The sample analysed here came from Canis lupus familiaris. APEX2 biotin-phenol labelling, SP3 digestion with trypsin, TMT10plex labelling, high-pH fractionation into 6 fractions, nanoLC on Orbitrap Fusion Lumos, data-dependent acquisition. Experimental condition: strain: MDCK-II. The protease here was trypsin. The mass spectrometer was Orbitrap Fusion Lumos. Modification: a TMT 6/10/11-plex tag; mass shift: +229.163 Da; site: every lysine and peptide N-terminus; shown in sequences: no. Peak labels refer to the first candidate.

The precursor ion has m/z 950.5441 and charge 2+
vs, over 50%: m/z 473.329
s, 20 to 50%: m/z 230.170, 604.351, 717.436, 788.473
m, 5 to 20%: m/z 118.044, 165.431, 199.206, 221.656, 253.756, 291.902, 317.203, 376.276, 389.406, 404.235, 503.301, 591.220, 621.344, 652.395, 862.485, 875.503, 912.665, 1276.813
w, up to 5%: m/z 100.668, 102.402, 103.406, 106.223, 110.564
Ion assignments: 230.170 is tag ion | 317.203 is b1 | 376.276 is y1 | 404.235 is b2 | 473.329 is y2 | 503.301 is b3 | 604.351 is b4 | 717.436 is b5 | 788.473 is b6 | 875.503 is b7
Possible sequences:
- SSVTLASPTAPADPK | 99%
Modifications: only the fixed ones | Chemical formula: C78[13C]8H144N18[15N]2O27 | Calculated mass: 1899.0719 Da | Mass error: +0.9 ppm | Share of listed intensity explained: 67% | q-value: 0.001 | Protein: AT-rich interaction domain 1B (ARID1B, A0A8P0TJ28) | Protein positions: 1988-2002 | Taxon: Canis lupus